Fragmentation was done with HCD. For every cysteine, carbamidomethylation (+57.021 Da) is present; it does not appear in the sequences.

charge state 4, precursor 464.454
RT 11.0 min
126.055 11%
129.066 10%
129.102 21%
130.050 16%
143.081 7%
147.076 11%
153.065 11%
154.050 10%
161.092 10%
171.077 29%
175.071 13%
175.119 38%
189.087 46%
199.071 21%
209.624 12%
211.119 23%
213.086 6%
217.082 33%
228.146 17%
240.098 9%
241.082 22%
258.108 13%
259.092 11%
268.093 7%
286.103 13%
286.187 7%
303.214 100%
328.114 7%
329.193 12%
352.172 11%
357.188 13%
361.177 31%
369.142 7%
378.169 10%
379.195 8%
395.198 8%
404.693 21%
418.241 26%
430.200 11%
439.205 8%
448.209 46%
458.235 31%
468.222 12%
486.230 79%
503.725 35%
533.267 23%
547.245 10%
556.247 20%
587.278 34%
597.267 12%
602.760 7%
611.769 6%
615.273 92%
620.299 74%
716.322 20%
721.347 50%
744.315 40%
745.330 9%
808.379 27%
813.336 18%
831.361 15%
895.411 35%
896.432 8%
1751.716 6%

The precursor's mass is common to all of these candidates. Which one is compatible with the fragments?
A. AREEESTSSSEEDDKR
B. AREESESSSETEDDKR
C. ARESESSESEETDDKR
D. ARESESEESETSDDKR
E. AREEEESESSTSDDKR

Candidate E. Matched b and y ions stand at 9 for A, 8 for B, 7 for C, 10 for D and 18 for E.

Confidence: almost certain
Assigned peaks:
175.119 y1
303.214 y2
418.241 y3
209.624 y3++
533.267 y4
620.299 y5
721.347 y6
361.177 y6++
808.379 y7
404.693 y7++
895.411 y8
448.209 y8++
556.247 y10++
228.146 b2
357.188 b3
486.230 b4
615.273 b5
744.315 b6
286.187 y2-NH3
352.172 y6-H2O++
439.205 y8-H2O++
503.725 y9-H2O++
547.245 y10-H2O++
211.119 b2-NH3
468.222 b4-H2O
597.267 b5-H2O
813.336 b7-H2O
329.193 a3
458.235 a4
587.278 a5
716.322 a6
147.076 int. SS-CO
161.092 int. ST-CO
171.077 int. ST-H2O
175.071 int. SS
189.087 int. ST
199.071 int. ES-H2O
217.082 int. ES
241.082 int. EE-H2O
259.092 int. EE